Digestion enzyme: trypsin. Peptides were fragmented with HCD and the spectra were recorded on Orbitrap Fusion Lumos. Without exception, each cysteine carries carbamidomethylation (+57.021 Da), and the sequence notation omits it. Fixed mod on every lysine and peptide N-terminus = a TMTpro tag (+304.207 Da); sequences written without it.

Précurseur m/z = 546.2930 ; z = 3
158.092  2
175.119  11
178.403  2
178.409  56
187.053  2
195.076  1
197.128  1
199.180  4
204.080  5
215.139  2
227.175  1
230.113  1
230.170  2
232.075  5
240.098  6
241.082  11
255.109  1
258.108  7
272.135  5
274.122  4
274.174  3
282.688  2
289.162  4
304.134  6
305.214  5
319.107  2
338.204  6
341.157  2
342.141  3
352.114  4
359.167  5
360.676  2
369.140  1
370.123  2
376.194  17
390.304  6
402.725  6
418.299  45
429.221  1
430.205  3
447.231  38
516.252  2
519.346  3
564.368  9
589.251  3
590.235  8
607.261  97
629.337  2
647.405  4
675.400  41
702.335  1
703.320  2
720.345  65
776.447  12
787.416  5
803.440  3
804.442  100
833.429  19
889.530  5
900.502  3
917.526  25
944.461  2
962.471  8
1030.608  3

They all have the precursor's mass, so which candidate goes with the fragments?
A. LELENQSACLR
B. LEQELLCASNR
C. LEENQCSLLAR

B = LEQELLCASNR. b and y ions matched in the spectrum: 2 for A, 15 for B and 2 for C.

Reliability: 0.99
Assignments: 804.442 b4 | 607.261 y5 | 720.345 y6 | 418.299 b1 | 675.400 b3 | 447.231 y4 | 917.526 b5 | 833.429 y7 | 376.194 y3 | 776.447 a4 | 175.119 y1 | 962.471 y8 | 590.235 y5-NH3 | 258.108 EQ internal | 304.134 y5++ | 390.304 a1 | 240.098 EQ-H2O internal | 787.416 b4-NH3 | 305.214 cleaved tag | 204.080 CA-CO internal | 359.167 y3-NH3 | 889.530 a5 | 272.135 y2-NH3 | 232.075 CA internal | 199.180 LL-CO internal | 289.162 y2 | 274.122 LC internal | 647.405 a3 | 430.205 y4-NH3 | 900.502 b5-NH3 | 519.346 a2 | 1030.608 b6 | 589.251 y5-H2O | 158.092 y1-NH3 | 703.320 y6-NH3 | 319.107 CAS internal | 360.676 y6++ | 944.461 y8-H2O | 516.252 ELLC internal | 227.175 LL internal | 429.221 y4-H2O | 702.335 y6-H2O | 230.113 EQ-CO internal